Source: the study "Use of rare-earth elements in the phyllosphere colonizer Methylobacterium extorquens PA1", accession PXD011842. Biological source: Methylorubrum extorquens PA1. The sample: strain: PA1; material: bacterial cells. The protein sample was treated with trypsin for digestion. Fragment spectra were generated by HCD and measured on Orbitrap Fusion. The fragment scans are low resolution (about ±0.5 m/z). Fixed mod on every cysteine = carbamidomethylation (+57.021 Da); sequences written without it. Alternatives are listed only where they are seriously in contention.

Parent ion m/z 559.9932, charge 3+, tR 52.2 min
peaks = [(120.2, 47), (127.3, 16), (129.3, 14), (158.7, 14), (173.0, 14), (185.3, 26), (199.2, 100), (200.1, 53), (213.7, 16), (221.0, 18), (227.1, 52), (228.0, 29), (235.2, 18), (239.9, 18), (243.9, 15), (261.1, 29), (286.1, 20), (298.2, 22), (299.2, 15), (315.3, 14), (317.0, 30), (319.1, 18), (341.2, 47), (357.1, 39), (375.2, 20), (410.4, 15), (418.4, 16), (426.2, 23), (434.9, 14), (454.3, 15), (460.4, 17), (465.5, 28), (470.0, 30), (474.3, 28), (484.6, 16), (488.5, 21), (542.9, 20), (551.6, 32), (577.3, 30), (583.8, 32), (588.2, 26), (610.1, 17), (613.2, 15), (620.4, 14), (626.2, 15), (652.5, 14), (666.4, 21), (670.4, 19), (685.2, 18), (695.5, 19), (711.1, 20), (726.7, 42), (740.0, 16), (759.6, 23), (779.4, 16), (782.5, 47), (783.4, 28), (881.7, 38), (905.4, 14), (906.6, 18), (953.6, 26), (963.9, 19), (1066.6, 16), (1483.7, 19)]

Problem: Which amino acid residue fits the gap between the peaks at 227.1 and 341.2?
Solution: Delta = 114.1; match: asparagine (N) (residue mass 114.0).

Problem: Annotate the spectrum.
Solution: y3 317.0 | y6 695.5 | y7 782.5 | y8 881.7 | y10 1066.6 | y11++ 577.3 | y14++ 726.7 | b2 227.1 | b3 341.2 | b8-H2O 779.4 | a2 199.2 | y4 or b4 454.3 | y12++ or b12++ 613.2 | y7 iso1 783.4

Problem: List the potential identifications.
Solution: IINLASGQVSIQHGLK (99%)

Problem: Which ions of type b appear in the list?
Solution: b2 and b3.

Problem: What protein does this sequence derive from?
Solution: 3-oxoacyl-[acyl-carrier-protein] synthase 2 (fabF, A0AAX3WIU5), residues 145 to 160 (not unique: other genes encoding it, 1).

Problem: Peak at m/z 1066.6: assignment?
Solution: m/z 1066.6 is y10: the last 10 residues (GQVSIQHGLK), charge 1+.